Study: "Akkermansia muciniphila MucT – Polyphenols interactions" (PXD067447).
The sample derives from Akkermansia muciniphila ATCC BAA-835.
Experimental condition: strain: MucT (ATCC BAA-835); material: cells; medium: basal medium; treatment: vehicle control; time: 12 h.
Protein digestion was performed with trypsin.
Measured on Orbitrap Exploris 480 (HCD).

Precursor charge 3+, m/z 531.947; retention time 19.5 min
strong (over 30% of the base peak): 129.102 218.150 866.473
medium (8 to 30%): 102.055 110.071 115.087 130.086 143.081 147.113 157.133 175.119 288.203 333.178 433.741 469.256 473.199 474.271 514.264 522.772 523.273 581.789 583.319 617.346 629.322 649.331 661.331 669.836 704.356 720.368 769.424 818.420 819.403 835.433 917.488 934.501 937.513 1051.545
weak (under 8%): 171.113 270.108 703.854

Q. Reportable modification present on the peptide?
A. No, there is none to report.

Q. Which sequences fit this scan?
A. AALGTENAPSVHLDAK (confidence 99%)

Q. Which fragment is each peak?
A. y1 = 147.113 | y2 = 218.150 | y3 = 333.178 | y5 = 583.319 | y7 = 769.424 | y8 = 866.473 | y8(2+) = 433.741 | y9 = 937.513 | y9(2+) = 469.256 | y10 = 1051.545 | y13(2+) = 669.836 | b2 = 143.081 | y1-H2O = 129.102 | y1-NH3 = 130.086 | y11-H2O(2+) = 581.789 | a2 = 115.087 | internal-LG = 171.113 | internal-PSVHLD = 649.331 | immonium E = 102.055 | immonium H = 110.071

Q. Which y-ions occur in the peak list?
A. y1, y2, y3, y5, y7, y8, y9, y10 and y13.

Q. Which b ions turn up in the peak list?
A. b2.

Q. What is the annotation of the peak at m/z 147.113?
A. Identity of m/z 147.113: y1 - the last residue (K), charge 1+.

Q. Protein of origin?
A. Sulfate transporter/antisigma-factor antagonist STAS (Amuc_1122, B2UR63), residues 119 to 134.